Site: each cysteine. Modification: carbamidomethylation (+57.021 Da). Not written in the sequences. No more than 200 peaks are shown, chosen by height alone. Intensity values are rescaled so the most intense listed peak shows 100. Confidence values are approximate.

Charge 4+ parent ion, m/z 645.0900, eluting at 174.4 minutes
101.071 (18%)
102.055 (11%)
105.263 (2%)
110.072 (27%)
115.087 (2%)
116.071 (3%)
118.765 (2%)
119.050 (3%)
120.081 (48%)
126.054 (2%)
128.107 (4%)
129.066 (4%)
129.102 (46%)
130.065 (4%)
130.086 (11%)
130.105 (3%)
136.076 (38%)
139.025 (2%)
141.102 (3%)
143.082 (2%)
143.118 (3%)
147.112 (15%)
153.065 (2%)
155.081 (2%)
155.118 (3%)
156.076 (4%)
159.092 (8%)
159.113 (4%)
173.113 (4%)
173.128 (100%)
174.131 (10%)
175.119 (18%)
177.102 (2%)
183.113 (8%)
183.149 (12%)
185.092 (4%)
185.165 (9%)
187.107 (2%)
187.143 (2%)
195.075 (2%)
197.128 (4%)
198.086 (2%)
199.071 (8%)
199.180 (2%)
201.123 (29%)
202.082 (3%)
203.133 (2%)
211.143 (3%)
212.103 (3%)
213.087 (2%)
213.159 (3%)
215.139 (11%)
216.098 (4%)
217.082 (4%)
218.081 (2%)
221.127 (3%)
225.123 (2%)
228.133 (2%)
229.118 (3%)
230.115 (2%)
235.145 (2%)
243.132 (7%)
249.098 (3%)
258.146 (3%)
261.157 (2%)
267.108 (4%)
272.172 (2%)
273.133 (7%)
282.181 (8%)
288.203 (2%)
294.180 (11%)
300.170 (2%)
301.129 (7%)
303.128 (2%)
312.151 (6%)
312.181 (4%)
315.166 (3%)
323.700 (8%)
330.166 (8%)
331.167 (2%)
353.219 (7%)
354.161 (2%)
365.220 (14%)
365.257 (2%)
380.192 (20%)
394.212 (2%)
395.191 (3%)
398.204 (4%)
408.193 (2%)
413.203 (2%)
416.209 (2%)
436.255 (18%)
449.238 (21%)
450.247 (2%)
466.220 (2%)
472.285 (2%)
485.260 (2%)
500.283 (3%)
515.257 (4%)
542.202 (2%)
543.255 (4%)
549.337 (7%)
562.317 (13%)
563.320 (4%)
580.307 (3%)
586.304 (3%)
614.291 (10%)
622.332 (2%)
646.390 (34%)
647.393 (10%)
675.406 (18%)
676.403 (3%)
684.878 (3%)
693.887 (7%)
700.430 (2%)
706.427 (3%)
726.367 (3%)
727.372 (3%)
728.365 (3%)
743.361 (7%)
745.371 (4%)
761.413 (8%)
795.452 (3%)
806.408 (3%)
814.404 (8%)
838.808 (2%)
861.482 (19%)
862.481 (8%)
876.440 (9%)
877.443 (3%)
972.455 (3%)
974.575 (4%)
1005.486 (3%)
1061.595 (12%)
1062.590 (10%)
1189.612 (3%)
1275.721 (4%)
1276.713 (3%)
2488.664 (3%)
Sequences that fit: {"LSELSN(deam)SQQSVQTLSLWLIHHR": 0.40, "LSELSNSQQ(deam)SVQTLSLWLIHHR": 0.25, "LSELSNSQ(deam)QSVQTLSLWLIHHR": 0.25}
The peaks do not settle the modification site.
Explained peaks (best match): 173.128 = a2; 201.123 = b2; 110.072 = imm(H); 449.238 = y3; 861.482 = y6; 175.119 = y1; 675.406 = y5; 101.071 = imm(Q); 562.317 = y4; 1061.595 = y8; 102.055 = imm(E); 174.131 = a2 M+1; 1062.590 = y8 M+1; 183.113 = b2-H2O; 330.166 = b3; 862.481 = y6 M+1; 159.092 = imm(W); 693.887 = y11-NH3^2; 312.151 = b3-H2O; 1275.721 = y10; 312.181 = y2; 974.575 = y7; 563.320 = y4 M+1; 795.452 = y13^2; 500.283 = internal-LSLW; 676.403 = y5 M+1; 315.166 = internal-QSV; 331.167 = b3 M+1; 225.123 = y3^2

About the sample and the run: The sample derives from Homo sapiens. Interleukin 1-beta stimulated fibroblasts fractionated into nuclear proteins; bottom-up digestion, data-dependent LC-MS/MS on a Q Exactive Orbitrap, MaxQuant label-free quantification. Conditions of this sample: material: fibroblast cells; treatment: interleukin 1-beta; extract: nuclear protein fraction; method: data-dependent LC-MS/MS, Q Exactive, label-free. Cleavage enzyme: trypsin. For these spectra the fragmentation method was HCD.